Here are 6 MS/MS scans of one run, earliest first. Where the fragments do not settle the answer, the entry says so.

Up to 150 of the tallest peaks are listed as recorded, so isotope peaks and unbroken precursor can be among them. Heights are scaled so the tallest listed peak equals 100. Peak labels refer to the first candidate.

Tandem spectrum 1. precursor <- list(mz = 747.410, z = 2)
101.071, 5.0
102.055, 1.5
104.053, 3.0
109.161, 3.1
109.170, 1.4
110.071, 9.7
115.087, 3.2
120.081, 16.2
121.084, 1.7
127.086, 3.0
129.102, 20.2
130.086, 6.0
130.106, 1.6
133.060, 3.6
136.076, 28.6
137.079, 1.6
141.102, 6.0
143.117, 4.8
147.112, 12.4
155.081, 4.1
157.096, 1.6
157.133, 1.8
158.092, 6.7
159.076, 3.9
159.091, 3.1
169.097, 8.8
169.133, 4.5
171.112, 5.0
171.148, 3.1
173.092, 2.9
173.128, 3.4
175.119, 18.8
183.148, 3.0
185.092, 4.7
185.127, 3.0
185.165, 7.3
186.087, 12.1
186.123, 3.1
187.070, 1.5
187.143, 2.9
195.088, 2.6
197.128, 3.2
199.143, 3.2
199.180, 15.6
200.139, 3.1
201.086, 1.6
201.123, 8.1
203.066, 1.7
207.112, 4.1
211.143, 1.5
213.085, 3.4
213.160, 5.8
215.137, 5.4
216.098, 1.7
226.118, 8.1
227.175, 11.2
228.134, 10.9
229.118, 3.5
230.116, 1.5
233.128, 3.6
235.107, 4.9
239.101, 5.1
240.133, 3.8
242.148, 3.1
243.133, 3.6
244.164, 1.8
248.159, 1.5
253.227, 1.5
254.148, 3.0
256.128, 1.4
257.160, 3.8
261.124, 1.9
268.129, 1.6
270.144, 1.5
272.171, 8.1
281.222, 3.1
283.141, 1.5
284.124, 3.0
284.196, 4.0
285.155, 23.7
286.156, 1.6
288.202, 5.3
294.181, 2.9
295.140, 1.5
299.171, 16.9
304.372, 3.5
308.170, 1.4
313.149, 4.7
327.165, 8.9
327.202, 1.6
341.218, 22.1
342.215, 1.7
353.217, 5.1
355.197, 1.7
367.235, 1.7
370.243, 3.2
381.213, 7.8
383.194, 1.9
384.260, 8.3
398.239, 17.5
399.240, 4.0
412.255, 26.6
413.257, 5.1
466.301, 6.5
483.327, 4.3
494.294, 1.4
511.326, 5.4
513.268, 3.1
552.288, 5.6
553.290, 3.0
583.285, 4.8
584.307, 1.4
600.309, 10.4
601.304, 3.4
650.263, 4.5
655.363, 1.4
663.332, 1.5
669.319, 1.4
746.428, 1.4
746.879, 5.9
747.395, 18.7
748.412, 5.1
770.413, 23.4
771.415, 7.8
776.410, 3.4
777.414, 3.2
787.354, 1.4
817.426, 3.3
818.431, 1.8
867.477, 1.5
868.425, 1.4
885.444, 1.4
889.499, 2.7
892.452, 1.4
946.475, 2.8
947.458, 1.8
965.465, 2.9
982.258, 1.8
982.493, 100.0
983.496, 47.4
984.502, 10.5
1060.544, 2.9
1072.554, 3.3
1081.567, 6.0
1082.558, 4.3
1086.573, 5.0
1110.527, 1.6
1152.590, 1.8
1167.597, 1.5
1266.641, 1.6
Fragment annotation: 175.119: y1, 600.309: y5, 770.413: y7, 885.444: y8, 982.493: y9, 1081.567: y10, 1152.590: y11, 1266.641: y12, 227.175: b2, 341.218: b3, 412.255: b4, 511.326: b5, 158.092: y1-17, 583.285: y5-17, 965.465: y9-17, 494.294: b5-17, 199.180: a2, 384.260: a4, 483.327: a5, 284.124: int(PDA), 285.155: int(NAV), 299.171: int(LNA), 383.194: int(AVPD), 398.239: int(LNAV), 101.071: immonium Q, 102.055: immonium E, 286.156: int(NAV) M+1, 399.240: int(LNAV) M+1, 413.257: b4 M+1, 771.415: y7 M+1, 983.496: y9 M+1, 984.502: y9 M+2
Interpretation: LLNAVPDAVPQAER selected as M+1 (0.99)

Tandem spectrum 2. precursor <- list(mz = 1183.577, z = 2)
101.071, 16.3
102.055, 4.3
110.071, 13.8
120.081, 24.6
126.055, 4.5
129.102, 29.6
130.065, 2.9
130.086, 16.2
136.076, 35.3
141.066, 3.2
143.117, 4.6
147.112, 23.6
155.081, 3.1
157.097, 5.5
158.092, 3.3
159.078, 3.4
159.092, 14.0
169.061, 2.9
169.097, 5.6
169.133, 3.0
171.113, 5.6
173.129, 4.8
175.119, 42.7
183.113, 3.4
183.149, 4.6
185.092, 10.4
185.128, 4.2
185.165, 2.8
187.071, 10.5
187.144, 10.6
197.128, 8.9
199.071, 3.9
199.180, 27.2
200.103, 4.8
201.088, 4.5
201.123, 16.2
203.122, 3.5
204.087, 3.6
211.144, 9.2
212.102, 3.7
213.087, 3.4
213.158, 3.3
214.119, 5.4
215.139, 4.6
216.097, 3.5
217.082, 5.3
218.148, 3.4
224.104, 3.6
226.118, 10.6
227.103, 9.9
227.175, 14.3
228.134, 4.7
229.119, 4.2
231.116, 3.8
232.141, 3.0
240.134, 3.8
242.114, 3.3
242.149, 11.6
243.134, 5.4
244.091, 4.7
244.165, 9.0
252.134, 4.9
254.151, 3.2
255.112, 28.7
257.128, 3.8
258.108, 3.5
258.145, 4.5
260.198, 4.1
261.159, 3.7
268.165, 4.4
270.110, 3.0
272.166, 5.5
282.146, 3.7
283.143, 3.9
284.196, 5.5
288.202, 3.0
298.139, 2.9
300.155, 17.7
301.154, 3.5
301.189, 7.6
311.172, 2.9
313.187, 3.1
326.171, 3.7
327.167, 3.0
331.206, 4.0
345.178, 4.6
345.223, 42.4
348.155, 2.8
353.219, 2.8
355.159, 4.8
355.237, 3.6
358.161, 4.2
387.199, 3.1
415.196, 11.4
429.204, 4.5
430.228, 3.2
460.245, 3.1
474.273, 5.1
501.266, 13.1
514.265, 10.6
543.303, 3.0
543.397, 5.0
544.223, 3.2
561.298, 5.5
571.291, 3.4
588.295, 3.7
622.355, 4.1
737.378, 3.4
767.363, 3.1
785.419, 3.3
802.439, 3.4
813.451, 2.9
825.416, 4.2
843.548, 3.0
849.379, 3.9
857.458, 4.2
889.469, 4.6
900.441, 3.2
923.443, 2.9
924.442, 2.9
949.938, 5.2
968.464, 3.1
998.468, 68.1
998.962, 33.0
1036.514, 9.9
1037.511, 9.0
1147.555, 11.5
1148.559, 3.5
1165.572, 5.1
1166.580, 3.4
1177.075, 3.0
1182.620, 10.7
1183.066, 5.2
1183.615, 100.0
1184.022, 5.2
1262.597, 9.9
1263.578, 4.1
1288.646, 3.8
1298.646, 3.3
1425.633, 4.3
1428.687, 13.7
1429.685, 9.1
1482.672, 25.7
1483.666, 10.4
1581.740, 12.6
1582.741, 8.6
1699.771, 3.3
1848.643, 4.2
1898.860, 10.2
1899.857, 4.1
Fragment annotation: 175.119: y1, 288.202: y2, 345.223: y3, 460.245: y4, 561.298: y5, 802.439: y7, 889.469: y8, 1147.555: y10, 1262.597: y11, 1425.633: y12, 1482.672: y13, 1581.740: y14, 1898.860: y17, 949.938: y17(2+), 998.468: y18(2+), 227.175: b2, 284.196: b3, 622.355: b7, 785.419: b8, 158.092: y1-17, 353.219: b4-18, 199.180: a2, 224.104: int(GSP-18), 240.134: int(IGS-18), 242.114: int(GSP), 252.134: int(PPG), 258.145: int(IGS), 282.146: int(SPP), 415.196: int(PPGY), 430.228: int(SQLT), 514.265: int(PPGYV), 101.071: immonium Q, 102.055: immonium E, 136.076: immonium Y, 998.962: y18(2+) M+1, 1148.559: y10 M+1, 1483.666: y13 M+1, 1582.741: y14 M+1, 1899.857: y17 M+1
Interpretation: LIGSPPGYVGYDED(+14.02)SQLTDGIR (0.50); alternatively LIGSPPGYVGYDE(+14.02)DSQLTDGIR (0.40)

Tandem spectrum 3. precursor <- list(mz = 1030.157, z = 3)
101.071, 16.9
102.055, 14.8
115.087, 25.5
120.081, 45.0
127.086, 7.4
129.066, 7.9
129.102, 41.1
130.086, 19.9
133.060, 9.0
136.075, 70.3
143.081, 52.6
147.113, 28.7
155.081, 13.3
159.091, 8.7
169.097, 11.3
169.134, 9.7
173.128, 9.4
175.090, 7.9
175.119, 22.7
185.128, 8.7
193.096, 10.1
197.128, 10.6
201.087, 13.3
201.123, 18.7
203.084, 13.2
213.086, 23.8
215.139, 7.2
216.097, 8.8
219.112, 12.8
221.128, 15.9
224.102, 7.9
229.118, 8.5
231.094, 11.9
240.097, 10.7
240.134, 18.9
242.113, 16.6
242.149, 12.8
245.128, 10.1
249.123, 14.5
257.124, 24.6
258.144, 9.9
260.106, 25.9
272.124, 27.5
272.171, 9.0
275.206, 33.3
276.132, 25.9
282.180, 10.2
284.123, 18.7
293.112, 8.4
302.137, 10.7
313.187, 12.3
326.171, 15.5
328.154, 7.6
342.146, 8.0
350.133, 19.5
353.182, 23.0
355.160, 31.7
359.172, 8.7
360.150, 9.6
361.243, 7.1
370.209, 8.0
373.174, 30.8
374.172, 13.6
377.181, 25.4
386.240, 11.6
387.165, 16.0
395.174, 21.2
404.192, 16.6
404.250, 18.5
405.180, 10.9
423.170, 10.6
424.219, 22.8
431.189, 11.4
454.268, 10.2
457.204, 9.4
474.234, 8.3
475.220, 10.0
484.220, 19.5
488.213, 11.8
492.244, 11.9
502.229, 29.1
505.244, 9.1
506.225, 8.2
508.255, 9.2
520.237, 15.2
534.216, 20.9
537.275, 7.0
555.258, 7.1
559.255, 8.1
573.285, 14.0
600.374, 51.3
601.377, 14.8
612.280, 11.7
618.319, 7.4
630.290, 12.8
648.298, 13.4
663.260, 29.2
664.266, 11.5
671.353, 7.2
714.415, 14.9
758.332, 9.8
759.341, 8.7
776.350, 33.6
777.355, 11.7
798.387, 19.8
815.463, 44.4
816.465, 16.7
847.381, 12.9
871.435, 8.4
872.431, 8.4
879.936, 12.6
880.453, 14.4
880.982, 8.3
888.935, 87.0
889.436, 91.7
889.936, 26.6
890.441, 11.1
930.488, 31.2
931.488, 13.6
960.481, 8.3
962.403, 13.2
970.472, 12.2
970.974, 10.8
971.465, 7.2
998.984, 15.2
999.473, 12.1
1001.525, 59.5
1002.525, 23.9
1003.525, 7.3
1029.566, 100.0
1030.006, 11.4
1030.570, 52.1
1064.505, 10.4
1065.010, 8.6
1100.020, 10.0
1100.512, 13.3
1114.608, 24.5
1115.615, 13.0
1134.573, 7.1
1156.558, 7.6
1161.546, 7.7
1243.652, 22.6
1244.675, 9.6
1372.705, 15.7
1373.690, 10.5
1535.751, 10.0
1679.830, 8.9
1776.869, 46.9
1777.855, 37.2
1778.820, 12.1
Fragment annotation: 147.113: y1, 275.206: y2, 404.250: y3, 600.374: y5, 714.415: y6, 815.463: y7, 930.488: y8, 1001.525: y9, 1114.608: y10, 1243.652: y11, 1372.705: y12, 1535.751: y13, 1679.830: y15, 1776.869: y16, 888.935: y16(2+), 970.472: y17(2+), 998.984: y18(2+), 1064.505: y19(2+), 1100.020: y20(2+), 1156.558: y21(2+), 143.081: b2, 272.124: b3, 373.174: b4, 520.237: b5, 648.298: b6, 776.350: b7, 960.481: b9, 129.102: y1-18, 130.086: y1-17, 386.240: y3-18, 879.936: y16-18(2+), 355.160: b4-18, 502.229: b5-18, 630.290: b6-18, 871.435: b8-18, 115.087: a2, 492.244: a5, 127.086: int(PG-28), 155.081: int(PG), 169.134: int(PV-28), 175.090: int(AM-28), 185.128: int(LA), 197.128: int(PV), 201.087: int(AE), 201.123: int(VE-28), 203.084: int(AM), 216.097: int(TN), 221.128: int(TF-28), 224.102: int(PGS-18), 229.118: int(VE), 240.134: int(EK-18), 242.113: int(PGS), 242.149: int(QL), 249.123: int(TF), 257.124: int(QQ), 258.144: int(EK), 260.106: int(AMG), 276.132: int(FQ), 284.123: int(AET-18), 293.112: int(YE), 302.137: int(AET), 313.187: int(QLA), 326.171: int(PVE), 359.172: int(TFQ-18), 370.209: int(QQL), 377.181: int(TFQ), 404.192: int(FQQ), 423.170: int(AMGY), 454.268: int(PVEK), 505.244: int(TFQQ), 506.225: int(ETFQ), 534.216: int(PGSYE), 663.260: int(PGSYEE), 101.071: immonium Q, 102.055: immonium E, 120.081: immonium F, 136.075: immonium Y, 601.377: y5 M+1, 664.266: int(PGSYEE) M+1, 777.355: b7 M+1, 816.465: y7 M+1, 872.431: b8-18 M+1, 889.436: y16(2+) M+1, 889.936: y16(2+) M+2, 890.441: y16(2+) M+3, 931.488: y8 M+1, 970.974: y17(2+) M+1, 1002.525: y9 M+1, 1003.525: y9 M+2, 1065.010: y19(2+) M+1, 1100.512: y20(2+) M+1, 1115.615: y10 M+1
Interpretation: AAETFQQLAMGYPGSYEEIADTNPVEKK selected as M+1 (0.99)

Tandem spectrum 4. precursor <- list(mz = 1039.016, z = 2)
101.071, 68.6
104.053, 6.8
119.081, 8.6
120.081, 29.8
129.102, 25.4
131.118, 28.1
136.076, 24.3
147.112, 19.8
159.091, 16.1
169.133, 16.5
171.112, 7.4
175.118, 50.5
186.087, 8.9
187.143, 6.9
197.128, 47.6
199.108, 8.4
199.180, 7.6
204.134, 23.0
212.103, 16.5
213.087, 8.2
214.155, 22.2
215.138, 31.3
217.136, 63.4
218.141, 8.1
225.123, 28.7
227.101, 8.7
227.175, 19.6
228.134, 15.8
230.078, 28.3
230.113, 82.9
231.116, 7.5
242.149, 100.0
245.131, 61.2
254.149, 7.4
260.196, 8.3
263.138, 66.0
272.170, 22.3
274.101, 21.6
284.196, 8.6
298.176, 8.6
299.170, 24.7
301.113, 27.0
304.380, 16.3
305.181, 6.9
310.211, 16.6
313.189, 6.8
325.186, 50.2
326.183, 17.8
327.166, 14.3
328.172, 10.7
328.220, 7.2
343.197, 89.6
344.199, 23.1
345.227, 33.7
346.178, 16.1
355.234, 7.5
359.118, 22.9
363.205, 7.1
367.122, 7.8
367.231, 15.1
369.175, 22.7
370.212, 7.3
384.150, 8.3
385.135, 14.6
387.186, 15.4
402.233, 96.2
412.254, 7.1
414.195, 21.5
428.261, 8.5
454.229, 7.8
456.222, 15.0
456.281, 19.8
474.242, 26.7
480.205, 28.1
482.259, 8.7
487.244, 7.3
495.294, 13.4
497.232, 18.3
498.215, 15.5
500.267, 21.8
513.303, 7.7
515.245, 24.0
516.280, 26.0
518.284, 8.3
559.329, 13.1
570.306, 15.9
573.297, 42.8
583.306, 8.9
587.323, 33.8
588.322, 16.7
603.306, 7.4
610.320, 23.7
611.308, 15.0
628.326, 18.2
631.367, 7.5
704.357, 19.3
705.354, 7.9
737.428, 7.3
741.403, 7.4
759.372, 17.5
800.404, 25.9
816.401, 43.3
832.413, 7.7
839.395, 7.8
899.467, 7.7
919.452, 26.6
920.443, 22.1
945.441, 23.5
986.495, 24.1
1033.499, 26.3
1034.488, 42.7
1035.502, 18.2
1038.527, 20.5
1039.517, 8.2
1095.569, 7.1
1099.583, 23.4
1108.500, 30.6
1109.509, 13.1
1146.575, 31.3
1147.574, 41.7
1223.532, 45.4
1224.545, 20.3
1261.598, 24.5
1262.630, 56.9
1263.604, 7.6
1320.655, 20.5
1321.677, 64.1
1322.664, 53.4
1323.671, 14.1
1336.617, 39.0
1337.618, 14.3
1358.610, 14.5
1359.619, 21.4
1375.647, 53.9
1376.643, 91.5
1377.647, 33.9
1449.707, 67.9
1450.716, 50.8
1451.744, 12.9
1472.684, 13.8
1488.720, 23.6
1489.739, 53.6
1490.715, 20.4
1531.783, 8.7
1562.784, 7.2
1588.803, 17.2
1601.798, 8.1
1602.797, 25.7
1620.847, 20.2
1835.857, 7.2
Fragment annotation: none
Interpretation: unassigned

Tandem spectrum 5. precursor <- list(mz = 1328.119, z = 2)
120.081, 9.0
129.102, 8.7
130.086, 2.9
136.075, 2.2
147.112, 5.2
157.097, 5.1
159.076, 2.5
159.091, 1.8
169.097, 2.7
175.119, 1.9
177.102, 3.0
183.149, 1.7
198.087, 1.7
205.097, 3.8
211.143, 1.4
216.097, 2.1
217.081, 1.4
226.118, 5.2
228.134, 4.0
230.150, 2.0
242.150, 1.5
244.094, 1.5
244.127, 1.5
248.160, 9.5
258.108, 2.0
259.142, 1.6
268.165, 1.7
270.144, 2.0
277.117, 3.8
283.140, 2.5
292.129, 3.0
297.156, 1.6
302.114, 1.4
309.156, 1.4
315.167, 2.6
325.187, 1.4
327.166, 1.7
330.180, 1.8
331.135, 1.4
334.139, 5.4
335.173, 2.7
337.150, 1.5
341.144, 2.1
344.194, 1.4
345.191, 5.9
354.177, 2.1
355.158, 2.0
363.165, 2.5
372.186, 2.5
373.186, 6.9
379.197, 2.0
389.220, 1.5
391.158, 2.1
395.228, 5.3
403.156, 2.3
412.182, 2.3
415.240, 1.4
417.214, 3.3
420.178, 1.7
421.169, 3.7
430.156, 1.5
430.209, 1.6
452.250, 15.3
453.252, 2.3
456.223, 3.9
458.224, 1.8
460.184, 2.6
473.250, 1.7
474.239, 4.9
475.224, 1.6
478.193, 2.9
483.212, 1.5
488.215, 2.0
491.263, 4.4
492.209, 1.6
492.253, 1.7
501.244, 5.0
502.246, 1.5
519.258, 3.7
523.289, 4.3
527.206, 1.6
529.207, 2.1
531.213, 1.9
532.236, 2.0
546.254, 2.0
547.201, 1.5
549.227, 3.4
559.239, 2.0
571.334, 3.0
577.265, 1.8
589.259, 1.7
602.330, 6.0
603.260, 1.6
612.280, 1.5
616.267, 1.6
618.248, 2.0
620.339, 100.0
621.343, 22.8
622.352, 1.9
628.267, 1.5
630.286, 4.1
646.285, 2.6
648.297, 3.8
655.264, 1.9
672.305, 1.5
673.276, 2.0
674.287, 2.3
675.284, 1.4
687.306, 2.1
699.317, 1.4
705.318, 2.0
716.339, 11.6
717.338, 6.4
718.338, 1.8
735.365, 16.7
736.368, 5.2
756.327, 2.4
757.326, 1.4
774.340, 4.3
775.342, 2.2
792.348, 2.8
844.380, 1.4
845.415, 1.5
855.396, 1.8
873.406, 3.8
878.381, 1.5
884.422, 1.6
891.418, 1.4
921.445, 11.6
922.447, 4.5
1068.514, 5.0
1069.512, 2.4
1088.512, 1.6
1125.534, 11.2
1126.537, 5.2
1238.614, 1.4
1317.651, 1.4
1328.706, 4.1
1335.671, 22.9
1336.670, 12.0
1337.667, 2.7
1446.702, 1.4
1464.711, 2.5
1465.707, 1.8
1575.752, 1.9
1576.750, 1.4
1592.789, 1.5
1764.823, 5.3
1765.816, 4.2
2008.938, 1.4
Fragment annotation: 147.112: y1, 248.160: y2, 395.228: y3, 452.250: y4, 523.289: y5, 620.339: y6, 735.365: y7, 921.445: y8, 1068.514: y9, 1125.534: y10, 1238.614: y11, 1335.671: y12, 1464.711: y13, 1764.823: y16, 157.097: b2, 228.134: b3, 315.167: b4, 372.186: b5, 519.258: b6, 648.297: b7, 705.318: b8, 792.348: b9, 891.418: b10, 130.086: y1-17, 230.150: y2-18, 602.330: y6-18, 1317.651: y12-18, 1446.702: y13-18, 1575.752: y14-17, 297.156: b4-18, 354.177: b5-18, 501.244: b6-18, 630.286: b7-18, 687.306: b8-18, 774.340: b9-18, 873.406: b10-18, 129.102: a2, 344.194: a5, 491.263: a6, 159.076: int(AS), 169.097: int(PA), 177.102: int(GF-28), 183.149: int(PL-28), 198.087: int(ASG-18), 205.097: int(GF), 211.143: int(PL), 216.097: int(ASG), 226.118: int(PAG), 244.094: int(DQ), 244.127: int(GSV), 258.108: int(QE), 268.165: int(PLG), 277.117: int(FE), 292.129: int(SGF), 302.114: int(WD), 334.139: int(GFE), 337.150: int(QEP-18), 341.144: int(DPAG), 355.158: int(QEP), 363.165: int(ASGF), 373.186: int(PAGF), 391.158: int(GFEG), 421.169: int(SGFE), 430.156: int(GDQE), 716.339: int(PLGFWD), 120.081: immonium F, 159.091: immonium W, 453.252: y4 M+1, 502.246: b6-18 M+1, 621.343: y6 M+1, 717.338: int(PLGFWD) M+1, 718.338: int(PLGFWD) M+2, 736.368: y7 M+1, 775.342: b9-18 M+1, 922.447: y8 M+1, 1069.512: y9 M+1, 1126.537: y10 M+1, 1336.670: y12 M+1, 1337.667: y12 M+2, 1465.707: y13 M+1, 1576.750: y14-17 M+1, 1765.816: y16 M+1
Interpretation: GVASGFEGSVGDQEPLGFWDPAGFTK (0.99)

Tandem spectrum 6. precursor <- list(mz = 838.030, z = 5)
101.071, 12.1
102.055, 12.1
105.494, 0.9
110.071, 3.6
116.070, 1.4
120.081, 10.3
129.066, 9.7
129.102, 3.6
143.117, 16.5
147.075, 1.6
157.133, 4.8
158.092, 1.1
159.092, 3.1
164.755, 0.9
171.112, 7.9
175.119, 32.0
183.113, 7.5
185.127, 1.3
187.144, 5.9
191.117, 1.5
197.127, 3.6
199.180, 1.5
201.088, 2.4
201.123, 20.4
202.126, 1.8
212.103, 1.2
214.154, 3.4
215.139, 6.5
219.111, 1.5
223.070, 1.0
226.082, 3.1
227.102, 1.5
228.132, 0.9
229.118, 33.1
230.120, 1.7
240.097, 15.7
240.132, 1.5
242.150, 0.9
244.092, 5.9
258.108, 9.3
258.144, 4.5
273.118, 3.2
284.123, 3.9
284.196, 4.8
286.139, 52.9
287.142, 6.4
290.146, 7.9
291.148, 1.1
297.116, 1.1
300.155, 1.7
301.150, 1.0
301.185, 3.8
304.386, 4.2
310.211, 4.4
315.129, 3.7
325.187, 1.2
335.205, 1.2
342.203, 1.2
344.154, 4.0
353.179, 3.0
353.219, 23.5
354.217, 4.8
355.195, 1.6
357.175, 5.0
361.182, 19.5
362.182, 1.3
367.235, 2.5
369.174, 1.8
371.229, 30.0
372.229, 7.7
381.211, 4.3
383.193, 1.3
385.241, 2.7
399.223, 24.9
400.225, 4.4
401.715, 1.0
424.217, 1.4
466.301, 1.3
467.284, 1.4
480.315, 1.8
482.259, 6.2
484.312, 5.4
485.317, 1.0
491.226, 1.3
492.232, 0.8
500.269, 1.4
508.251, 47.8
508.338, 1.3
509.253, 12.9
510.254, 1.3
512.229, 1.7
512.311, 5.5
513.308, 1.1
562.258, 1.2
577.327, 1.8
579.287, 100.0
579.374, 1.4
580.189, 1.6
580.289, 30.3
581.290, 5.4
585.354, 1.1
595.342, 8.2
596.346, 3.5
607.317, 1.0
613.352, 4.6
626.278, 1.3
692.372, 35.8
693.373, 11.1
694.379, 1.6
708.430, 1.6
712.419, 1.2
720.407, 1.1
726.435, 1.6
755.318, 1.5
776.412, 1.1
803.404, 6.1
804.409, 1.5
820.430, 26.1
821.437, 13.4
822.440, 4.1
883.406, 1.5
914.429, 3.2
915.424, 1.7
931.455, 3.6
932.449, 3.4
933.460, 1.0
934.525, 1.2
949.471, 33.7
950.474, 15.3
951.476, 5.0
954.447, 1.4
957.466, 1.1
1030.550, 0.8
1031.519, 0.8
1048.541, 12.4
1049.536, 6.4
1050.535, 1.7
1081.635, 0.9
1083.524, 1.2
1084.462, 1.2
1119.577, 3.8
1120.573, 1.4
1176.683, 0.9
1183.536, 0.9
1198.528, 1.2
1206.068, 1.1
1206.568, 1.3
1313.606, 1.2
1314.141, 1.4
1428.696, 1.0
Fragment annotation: 175.119: y1, 290.146: y2, 361.182: y3, 508.251: y4, 579.287: y5, 692.372: y6, 820.430: y7, 949.471: y8, 1048.541: y9, 1119.577: y10, 229.118: b2, 286.139: b3, 399.223: b4, 512.311: b5, 613.352: b6, 726.435: b7, 158.092: y1-17, 273.118: y2-17, 344.154: y3-17, 491.226: y4-17, 562.258: y5-17, 803.404: y7-17, 401.715: y7-18(2+), 931.455: y8-18, 1031.519: y9-17, 381.211: b4-18, 595.342: b6-18, 708.430: b7-18, 201.123: a2, 258.144: a3, 371.229: a4, 484.312: a5, 143.117: int(GI-28), 157.133: int(IA-28), 171.112: int(GI), 185.127: int(IA), 187.144: int(LT-28), 191.117: int(AF-28), 197.127: int(LT-18), 201.088: int(EA), 214.154: int(IQ-28), 215.139: int(LT), 219.111: int(AF), 226.082: int(EN-18), 227.102: int(PE), 240.097: int(EQ-18), 242.150: int(IQ), 244.092: int(EN), 258.108: int(EQ), 284.123: int(PEG), 284.196: int(GIL), 297.116: int(NEA-18), 300.155: int(EAV), 315.129: int(NEA), 355.195: int(EKP), 357.175: int(VEQ), 383.193: int(PEGV), 385.241: int(GILT), 626.278: int(PEGVEN), 101.071: immonium Q, 102.055: immonium E, 110.071: immonium H, 120.081: immonium F, 202.126: a2 M+1, 230.120: b2 M+1, 287.142: b3 M+1, 291.148: y2 M+1, 362.182: y3 M+1, 372.229: a4 M+1, 400.225: b4 M+1, 485.317: a5 M+1, 492.232: y4-17 M+1, 509.253: y4 M+1, 510.254: y4 M+2, 580.289: y5 M+1, 581.290: y5 M+2, 596.346: b6-18 M+1, 693.373: y6 M+1, 694.379: y6 M+2, 804.409: y7-17 M+1, 821.437: y7 M+1, 822.440: y7 M+2, 950.474: y8 M+1, 951.476: y8 M+2, 1049.536: y9 M+1, 1050.535: y9 M+2, 1120.573: y10 M+1
Interpretation: LDGILTLVDAAHIIQHLDDEKPEGVENEAVEQIAFADR selected as M+2 (0.80); alternatively LDGILTLVDAAHIIQHLDDEKPEGVEN(+0.98)EAVEQIAFADR selected as M+1 (0.05)

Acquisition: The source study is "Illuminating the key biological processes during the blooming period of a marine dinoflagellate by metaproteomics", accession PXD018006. The sample was taken from Prorocentrum donghaiense. Experimental condition: material: cells (field phytoplankton); setting: coastal sea, dinoflagellate bloom area; extract: tryptic peptides, high-pH reversed-phase fraction. Protein digestion was performed with trypsin. Instrument: Q Exactive HF (fragmentation by HCD).